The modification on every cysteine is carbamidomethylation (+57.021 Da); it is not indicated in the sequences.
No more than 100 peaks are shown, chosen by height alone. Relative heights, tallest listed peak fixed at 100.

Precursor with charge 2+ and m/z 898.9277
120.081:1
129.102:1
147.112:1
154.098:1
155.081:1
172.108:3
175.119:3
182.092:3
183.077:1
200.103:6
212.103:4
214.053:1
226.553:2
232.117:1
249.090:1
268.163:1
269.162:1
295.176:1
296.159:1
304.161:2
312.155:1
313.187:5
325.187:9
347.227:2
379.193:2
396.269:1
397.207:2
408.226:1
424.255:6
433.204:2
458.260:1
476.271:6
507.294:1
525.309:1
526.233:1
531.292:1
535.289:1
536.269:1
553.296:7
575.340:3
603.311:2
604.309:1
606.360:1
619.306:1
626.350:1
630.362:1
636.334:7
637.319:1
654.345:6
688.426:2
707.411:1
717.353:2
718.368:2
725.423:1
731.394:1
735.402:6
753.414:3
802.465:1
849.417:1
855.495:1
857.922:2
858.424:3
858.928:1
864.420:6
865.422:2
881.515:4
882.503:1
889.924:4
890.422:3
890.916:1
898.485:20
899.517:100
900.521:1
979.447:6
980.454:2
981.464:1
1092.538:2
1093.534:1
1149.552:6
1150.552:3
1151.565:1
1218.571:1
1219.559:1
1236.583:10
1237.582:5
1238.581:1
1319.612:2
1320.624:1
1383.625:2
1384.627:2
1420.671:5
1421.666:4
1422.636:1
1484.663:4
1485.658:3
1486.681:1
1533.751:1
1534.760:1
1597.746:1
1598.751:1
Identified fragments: 175.119 y1 +R, 304.161 y2 +E, 433.204 y3 +E, 603.311 y5 +GI, 717.353 y6 +N, 864.420 y7 +F, 979.447 y8 +D, 1092.538 y9 +L, 1149.552 y10 +G, 1236.583 y11 +S, 1383.625 y12 +M[Oxidation], 1484.663 y13 +T, 1597.746 y14 +I, 200.103 b2 +QA, 313.187 b3 +I, 1218.571 y11-H2O, 1219.559 y11-NH3, 1420.671 y13-CH4SO, 1533.751 y14-CH4SO, 182.092 b2-H2O, 183.077 b2-NH3, 295.176 b3-H2O, 296.159 b3-NH3, 397.207 b4-NH3, 172.108 a2, 889.924 p-H2O 2+, 120.081 immonium F, 604.309 y5 13C, 865.422 y7 13C, 890.422 p-H2O 2+ 13C, 890.916 p-H2O 2+ 13C2, 980.454 y8 13C, 981.464 y8 13C2, 1093.534 y9 13C, 1150.552 y10 13C, 1151.565 y10 13C2, 1237.582 y11 13C, 1238.581 y11 13C2, 1384.627 y12 13C, 1421.666 y13-CH4SO 13C, 1485.658 y13 13C, 1534.760 y14-CH4SO 13C, 1598.751 y14 13C
Plausible peptides:
1. QAITM[Oxidation]SGLDFNGIEER [99%]
Modified residues: oxidation on M5
Theoretical neutral mass: 1795.8411 Da
Bonds covered: 13 of 15
From protein: 3-oxoacyl-[acyl-carrier-protein] synthase 2 (Ferpe_0891, H9UBW0)
Organism: Fervidobacterium pennivorans
Precursor neutral mass: 1795.841 Da

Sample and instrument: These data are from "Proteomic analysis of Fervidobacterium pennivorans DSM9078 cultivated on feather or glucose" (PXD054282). Source species: Fervidobacterium pennivorans DSM 9078. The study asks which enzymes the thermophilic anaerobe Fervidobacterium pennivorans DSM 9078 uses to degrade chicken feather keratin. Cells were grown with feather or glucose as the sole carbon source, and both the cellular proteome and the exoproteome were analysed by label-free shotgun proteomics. Proteins were extracted by bead-beating, briefly run into SDS-PAGE as a single band, alkylated and digested with trypsin. Peptides were analysed on an Orbitrap Exploris 480 in data-dependent mode and quantified by spectral counting. Conditions of this sample: strain: DSM 9078; genome: CP003260. The digest was prepared with trypsin. These spectra were measured on Orbitrap Exploris 480.